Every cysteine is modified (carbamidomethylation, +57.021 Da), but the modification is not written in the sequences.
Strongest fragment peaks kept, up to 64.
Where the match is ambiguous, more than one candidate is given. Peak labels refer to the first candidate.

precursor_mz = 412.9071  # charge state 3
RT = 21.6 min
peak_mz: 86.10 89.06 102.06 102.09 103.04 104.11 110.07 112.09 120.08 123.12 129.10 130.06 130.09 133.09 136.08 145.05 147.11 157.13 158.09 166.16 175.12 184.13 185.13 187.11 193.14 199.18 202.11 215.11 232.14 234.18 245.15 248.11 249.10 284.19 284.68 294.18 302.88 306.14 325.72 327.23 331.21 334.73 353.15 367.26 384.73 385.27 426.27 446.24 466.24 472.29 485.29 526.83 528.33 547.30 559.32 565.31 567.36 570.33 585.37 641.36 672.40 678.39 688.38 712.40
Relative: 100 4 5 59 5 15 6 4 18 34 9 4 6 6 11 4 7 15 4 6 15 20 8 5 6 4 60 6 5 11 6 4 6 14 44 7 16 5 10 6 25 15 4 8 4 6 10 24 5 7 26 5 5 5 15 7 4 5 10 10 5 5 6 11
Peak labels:
ion	m/z
immonium L/I	86.10
immonium H	110.07
immonium R-NH3	112.09
y1-NH3	158.09
y1	175.12
y2-NH3	215.11
y2	232.14
b2-H2O	248.11
b2-NH3	249.10
y3	331.21
b3	353.15
y4	446.24
b4	466.24
b5-H2O	547.30
y5	559.32
b5	565.31
y6	672.40
b6	678.39
Call: QHSLVLLDVGR
P(correct): 99%
Also possible: -
Elemental formula: C54H93N17O16
Error: +0.7 ppm
Matched intensity: 31%
Cleavages seen: 8 of 10
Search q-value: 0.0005
Observed mass: 1235.699 Da
Order not fixed by the main ion series: Q1-S3

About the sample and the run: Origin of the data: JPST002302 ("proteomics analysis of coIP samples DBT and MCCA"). The sample was taken from Mus musculus. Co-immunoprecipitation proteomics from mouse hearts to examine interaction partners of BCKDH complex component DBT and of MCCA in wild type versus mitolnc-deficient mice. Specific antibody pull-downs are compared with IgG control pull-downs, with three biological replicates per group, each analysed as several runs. Experimental condition: treatment: anti-MCCA antibody pull-down. Proteins were cut into peptides with trypsin. Fragmentation by HCD; spectra measured on Q Exactive.